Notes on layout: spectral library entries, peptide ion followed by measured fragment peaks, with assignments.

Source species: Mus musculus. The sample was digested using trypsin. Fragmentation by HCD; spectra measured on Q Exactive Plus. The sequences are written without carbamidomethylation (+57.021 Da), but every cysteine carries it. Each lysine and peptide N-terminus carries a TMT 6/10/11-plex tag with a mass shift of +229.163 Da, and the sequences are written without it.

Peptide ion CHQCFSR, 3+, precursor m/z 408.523
101.071:94 imm Q
102.055:74
110.071:999 imm H
112.087:66 imm R-NH3
114.055:63
115.086:76
116.070:120
120.080:403 imm F
134.044:74
136.075:215
154.085:110
156.076:85
158.092:122 y1-NH3
158.963:86
159.076:97
164.920:78
171.112:58
174.054:61
175.118:280 y1
176.159:66
200.900:269
204.630:81
209.078:116
218.911:302
223.093:174
226.118:64
230.169:503 intact tag
235.117:65
237.167:69
241.621:103
247.196:75
248.179:454
250.135:665
262.150:146 y2
264.133:72 b2²⁺
265.151:397
267.119:89
268.009:79
270.011:68
272.646:133
280.110:90
286.019:927
296.015:337
298.024:94
303.985:62
310.019:893
312.897:87
326.012:70
327.045:96
362.204:144 a1
376.274:114
387.570:82
390.199:286 b1
391.760:145
400.166:63
402.848:83 precursor-NH3³⁺
459.311:68
499.262:101 a2
527.258:130 b2
569.247:173 y4
581.117:84
657.421:63
658.423:67
697.303:66 y5
Conf.: 90%

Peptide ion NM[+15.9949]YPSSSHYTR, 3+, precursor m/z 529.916
107.967:361
109.076:310
110.071:467 imm H
136.075:999 imm Y
142.938:54
157.096:55
158.091:50 y1-NH3
164.920:61
175.118:312 y1
190.077:53
214.128:53
222.988:51
230.169:294 intact tag
243.925:53
246.127:171
248.180:218
259.139:52 y2-NH3
276.166:88 y2
281.662:185
288.646:111 y4²⁺
301.128:95 internal HY
315.176:63
322.033:77
344.212:581 b1
370.882:86
399.254:199
404.036:103
427.248:274 b2-CH4SO
439.229:222 y3
473.326:399
491.247:621 b2
512.104:283
576.285:95 y4
587.426:223
590.311:234 b3-CH4SO
613.950:57
633.328:243
654.311:211 b3
663.316:91 y5
751.355:85 b4
814.376:87
837.380:231 y7
842.370:264
901.617:85
902.620:96
903.615:194
904.627:228
934.431:197 y8
Conf.: 99%